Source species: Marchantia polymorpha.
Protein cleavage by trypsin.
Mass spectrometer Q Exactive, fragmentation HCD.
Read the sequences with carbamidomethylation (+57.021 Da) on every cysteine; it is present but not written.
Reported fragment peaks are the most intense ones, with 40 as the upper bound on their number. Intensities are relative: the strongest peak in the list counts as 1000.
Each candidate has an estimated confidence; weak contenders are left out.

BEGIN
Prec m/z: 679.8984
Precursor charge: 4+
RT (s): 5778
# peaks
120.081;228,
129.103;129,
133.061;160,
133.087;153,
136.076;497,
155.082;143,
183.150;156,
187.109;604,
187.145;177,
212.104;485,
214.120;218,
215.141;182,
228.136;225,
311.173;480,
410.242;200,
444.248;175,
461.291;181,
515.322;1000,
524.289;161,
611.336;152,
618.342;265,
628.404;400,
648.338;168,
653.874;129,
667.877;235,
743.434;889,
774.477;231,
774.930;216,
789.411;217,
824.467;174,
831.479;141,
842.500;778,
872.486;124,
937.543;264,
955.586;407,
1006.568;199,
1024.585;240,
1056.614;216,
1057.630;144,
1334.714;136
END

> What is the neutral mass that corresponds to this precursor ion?
2715.564 Da; that is (m/z − 1.00728) times 4.

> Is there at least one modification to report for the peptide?
No.

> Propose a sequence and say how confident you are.
#1 IPIHLTVYSPNVVNLTLVDLPGLTK: almost certain

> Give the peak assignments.
129.103 is y1-H2O | 136.076 is imm Y | 155.082 is PG internal | 183.150 is a2 | 187.145 is LT-CO internal | 212.104 is PN internal | 214.120 is NV internal | 215.141 is LT internal | 228.136 is NL internal | 311.173 is PNV internal | 410.242 is PNVV internal | 461.291 is b4 | 515.322 is y5 | 618.342 is b11^2 | 628.404 is y6 | 667.877 is b12^2 | 743.434 is y7 | 774.477 is b7 | 842.500 is y8 | 872.486 is b16-H2O^2 | 937.543 is b8 | 955.586 is y9 | 1006.568 is b9-H2O | 1024.585 is b9 | 1056.614 is y10

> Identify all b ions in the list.
b4, b7, b8, b9, b11 and b12.

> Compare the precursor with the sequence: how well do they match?
The error is +2.6 ppm relative to the theoretical m/z of 679.8966.

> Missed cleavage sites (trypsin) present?
Missed cleavages: none.